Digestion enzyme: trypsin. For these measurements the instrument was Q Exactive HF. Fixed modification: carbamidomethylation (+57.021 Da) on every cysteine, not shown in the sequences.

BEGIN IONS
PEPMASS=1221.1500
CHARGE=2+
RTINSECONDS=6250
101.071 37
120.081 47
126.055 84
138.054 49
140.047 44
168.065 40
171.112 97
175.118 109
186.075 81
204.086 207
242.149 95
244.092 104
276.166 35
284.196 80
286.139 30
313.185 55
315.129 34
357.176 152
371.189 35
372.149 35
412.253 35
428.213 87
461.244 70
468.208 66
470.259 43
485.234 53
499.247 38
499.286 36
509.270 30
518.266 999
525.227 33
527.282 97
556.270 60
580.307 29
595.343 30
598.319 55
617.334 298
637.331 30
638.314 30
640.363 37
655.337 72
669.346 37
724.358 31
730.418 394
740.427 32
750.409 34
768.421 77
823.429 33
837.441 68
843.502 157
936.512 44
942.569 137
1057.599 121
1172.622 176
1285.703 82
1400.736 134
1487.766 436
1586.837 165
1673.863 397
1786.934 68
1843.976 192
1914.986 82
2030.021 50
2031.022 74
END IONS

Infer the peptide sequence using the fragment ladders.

The precursor at m/z 1221.1500, charge 2+, has a neutral mass of 2440.285 Da.

For the y series, read from the C-terminus and start from water plus a proton (19.018):
y1 175.118: +156.100 = R
y2 276.166: +101.048 = T
y4 461.244: +185.078 = a gap, perhaps A + N, or G + Q
y5 518.266: +57.022 = G
y6 617.334: +99.068 = V
y7 730.418: +113.084 = L/I
y8 843.502: +113.084 = L/I
y9 942.569: +99.067 = V
y10 1057.599: +115.030 = D
y11 1172.622: +115.023 = D
y12 1285.703: +113.081 = L/I
y13 1400.736: +115.033 = D
y14 1487.766: +87.030 = S
y15 1586.837: +99.071 = V
y16 1673.863: +87.026 = S
y17 1786.934: +113.071 = L/I
y 1914.986: +128.052 = a gap, perhaps Q, or A + G
y 2030.021: +115.035 = D
From the last y ion up to MH+: 411.27 = an unread stretch

b series, reading in from the N-terminus, initial value a proton (1.007):
b2 171.112: +170.105 = a gap, perhaps A + V, or G + L/I
b3 284.196: +113.084 = L/I
b4 412.253: +128.057 = Q
b5 527.282: +115.029 = D
b6 598.319: +71.037 = A
b7 655.337: +57.018 = G
b8 768.421: +113.084 = L/I

The steps fix (170.105 Da)LQDAGLSVSDLDDVLLVG(185.078 Da)TR, where a mass stands for residues that they leave open. I and L are not distinguished.

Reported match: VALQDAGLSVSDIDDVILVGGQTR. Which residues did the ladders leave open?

VA accounts for the 170.105 gap (calc. 170.106).
GQ accounts for the 185.078 gap (calc. 185.080).
Total: 2440.281 Da calculated, 2440.285 Da from the precursor.

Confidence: 0.99
Peak labels:
- imm Q, 101.071
- b2, 171.112
- y1, 175.118
- LQ internal, 242.149
- QD internal, 244.092
- y2, 276.166
- b3, 284.196
- ALQ internal, 313.185
- QDA internal, 315.129
- LQD internal, 357.176
- QDAG internal, 372.149
- b4, 412.253
- ALQD internal, 428.213
- y4, 461.244
- a5, 499.286
- b5-H2O, 509.270
- y5, 518.266
- b5, 527.282
- b6-H2O, 580.307
- b6, 598.319
- y6, 617.334
- b7-H2O, 637.331
- b7-NH3, 638.314
- b7, 655.337
- y7, 730.418
- a8, 740.427
- b8-H2O, 750.409
- b8, 768.421
- y16 2+, 837.441
- y8, 843.502
- b10-H2O, 936.512
- y9, 942.569
- y10, 1057.599
- y11, 1172.622
- y12, 1285.703
- y13, 1400.736
- y14, 1487.766
- y15, 1586.837
- y16, 1673.863
- y17, 1786.934
- y18, 1843.976
- y19, 1914.986
- y20, 2030.021
- y20 isotope, 2031.022